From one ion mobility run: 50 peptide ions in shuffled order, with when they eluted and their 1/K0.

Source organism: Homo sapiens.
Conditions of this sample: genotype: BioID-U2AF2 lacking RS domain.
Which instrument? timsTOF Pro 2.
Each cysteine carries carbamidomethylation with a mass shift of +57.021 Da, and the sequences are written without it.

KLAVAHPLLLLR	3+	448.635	60.6	0.858
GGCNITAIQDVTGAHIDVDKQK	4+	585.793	59.7	0.856
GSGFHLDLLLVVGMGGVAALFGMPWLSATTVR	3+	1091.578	107.6	1.141
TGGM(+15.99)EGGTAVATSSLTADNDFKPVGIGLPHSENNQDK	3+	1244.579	69.0	1.246
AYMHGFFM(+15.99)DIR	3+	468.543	61.9	0.808
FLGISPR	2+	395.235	47.6	0.804
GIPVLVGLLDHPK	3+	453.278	80.8	0.817
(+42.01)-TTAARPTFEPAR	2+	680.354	46.0	1.015
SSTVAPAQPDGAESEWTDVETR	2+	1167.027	61.3	1.247
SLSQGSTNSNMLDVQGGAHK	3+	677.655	43.2	0.947
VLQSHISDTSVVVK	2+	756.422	46.6	1.068
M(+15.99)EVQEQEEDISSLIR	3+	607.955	68.8	0.894
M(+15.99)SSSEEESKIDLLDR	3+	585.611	52.2	0.903
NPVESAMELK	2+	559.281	54.7	0.937
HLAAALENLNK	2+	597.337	45.4	0.966
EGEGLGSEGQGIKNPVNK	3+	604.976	42.2	0.880
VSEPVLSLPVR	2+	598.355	69.9	0.921
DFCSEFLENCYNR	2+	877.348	74.8	1.073
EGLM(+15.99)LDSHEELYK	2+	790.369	55.9	1.051
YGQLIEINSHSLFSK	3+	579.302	71.5	0.863
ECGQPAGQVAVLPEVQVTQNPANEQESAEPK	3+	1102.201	71.7	1.121
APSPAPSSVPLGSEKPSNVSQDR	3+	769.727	47.3	0.965
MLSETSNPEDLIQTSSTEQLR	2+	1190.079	73.7	1.273
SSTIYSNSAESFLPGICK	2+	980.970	76.2	1.162
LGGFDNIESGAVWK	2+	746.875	74.8	1.033
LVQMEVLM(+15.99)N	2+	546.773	67.4	0.882
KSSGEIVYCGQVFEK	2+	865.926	51.5	1.100
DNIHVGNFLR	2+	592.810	57.5	0.950
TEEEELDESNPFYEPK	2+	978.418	65.2	1.142
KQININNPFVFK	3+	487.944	65.5	0.809
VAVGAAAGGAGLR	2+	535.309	70.7	0.879
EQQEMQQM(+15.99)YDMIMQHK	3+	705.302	57.4	0.948
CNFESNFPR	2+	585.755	49.7	0.942
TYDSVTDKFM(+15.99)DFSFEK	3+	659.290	71.9	0.881
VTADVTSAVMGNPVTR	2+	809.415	62.1	1.085
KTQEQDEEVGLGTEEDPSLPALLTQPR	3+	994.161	79.3	1.035
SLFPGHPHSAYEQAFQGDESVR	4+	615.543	58.2	0.949
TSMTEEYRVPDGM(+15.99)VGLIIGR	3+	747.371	74.0	0.932
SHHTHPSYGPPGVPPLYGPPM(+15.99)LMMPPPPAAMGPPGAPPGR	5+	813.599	82.6	0.930
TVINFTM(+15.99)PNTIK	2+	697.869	61.6	1.006
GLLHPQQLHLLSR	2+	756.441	58.2	1.116
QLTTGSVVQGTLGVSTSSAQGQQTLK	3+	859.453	67.2	1.160
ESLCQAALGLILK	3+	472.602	94.7	0.803
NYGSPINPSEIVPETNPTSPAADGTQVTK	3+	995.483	75.0	1.066
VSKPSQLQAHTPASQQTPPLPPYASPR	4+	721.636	55.3	0.979
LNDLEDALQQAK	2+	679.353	61.9	1.025
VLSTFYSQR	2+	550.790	48.6	0.902
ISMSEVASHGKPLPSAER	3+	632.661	45.8	0.928
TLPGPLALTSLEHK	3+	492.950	71.8	0.847
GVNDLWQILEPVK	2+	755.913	95.8	1.027